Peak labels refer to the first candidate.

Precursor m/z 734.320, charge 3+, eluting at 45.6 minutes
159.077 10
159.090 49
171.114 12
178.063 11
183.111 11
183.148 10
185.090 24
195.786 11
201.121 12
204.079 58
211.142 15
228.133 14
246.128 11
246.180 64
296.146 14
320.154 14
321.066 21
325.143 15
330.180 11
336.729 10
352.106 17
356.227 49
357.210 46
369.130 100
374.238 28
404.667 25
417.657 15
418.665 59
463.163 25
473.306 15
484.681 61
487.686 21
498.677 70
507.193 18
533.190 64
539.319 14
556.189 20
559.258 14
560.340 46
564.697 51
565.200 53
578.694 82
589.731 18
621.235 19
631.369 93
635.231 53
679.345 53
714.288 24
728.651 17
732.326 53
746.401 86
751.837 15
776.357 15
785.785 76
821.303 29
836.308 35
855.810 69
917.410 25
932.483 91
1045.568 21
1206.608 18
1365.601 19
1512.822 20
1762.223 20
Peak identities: internal-AS 159.077; imm W 159.090; a2 204.079; internal-VQ 228.133; y2 246.180; internal-C[Carbamidomethyl]C[Carbamidomethyl] 321.066; y3-H2O 356.227; y3-NH3 357.210; b3 369.130; y3 374.238; b7(2+) 418.665; y4 473.306; b8(2+) 498.677; y5 560.340; b9(2+) 578.694; y6 631.369; b10(2+) 635.231; parent-NH3(3+) 728.651; y7 746.401; y12(2+) 751.837; b12(2+) 785.785; b13(2+) 821.303; b7 836.308; b14-H2O(2+) 855.810; y8 932.483; y9 1045.568; y11 1365.601
Rank 1: C[Carbamidomethyl]AHWSGHC[Carbamidomethyl]C[Carbamidomethyl]LWDASVQVK, 99%
Modified residues: carbamidomethylation on C1, carbamidomethylation on C8 and carbamidomethylation on C9
Explained intensity: 61%
Bonds covered: 12 of 17
Protein's organism: Homo sapiens

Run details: Taxonomy: Homo sapiens. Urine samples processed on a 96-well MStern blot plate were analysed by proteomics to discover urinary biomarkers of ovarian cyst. Conditions of this sample: material: urine; method: MStern blot, Q Exactive, 75 min gradient, DDA. Ion dissociation was performed by HCD.